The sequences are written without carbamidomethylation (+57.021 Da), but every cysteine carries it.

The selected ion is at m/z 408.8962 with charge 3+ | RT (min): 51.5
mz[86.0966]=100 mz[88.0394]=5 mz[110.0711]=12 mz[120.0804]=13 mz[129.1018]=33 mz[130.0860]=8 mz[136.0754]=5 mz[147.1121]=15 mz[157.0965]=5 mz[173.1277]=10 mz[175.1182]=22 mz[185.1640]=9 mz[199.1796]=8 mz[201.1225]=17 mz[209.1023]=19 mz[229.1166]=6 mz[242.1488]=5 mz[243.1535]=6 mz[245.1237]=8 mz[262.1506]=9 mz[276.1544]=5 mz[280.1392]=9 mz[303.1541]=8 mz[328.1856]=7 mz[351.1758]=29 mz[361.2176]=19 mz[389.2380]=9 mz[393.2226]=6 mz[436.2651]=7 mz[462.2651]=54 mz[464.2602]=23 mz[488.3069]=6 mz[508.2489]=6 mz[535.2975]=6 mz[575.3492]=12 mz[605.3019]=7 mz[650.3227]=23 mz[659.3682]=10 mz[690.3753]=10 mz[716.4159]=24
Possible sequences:
1) HAAAIADITVSR (near certain)
Precursor neutral mass: 1223.667 Da
Interpreted peaks:
86.0966,imm(L/I)
88.0394,imm(D)
110.0711,imm(H)
173.1277,TV-CO internal
175.1182,y1
201.1225,TV internal
209.1023,b2
229.1166,DI internal
245.1237,y2-NH3
262.1506,y2
280.1392,b3
351.1758,b4
361.2176,y3
436.2651,a5
462.2651,y4
464.2602,b5
535.2975,b6
575.3492,y5
650.3227,b7
690.3753,y6

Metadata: Protease: trypsin. Fragmentation was carried out by HCD, with Q Exactive Plus as the instrument.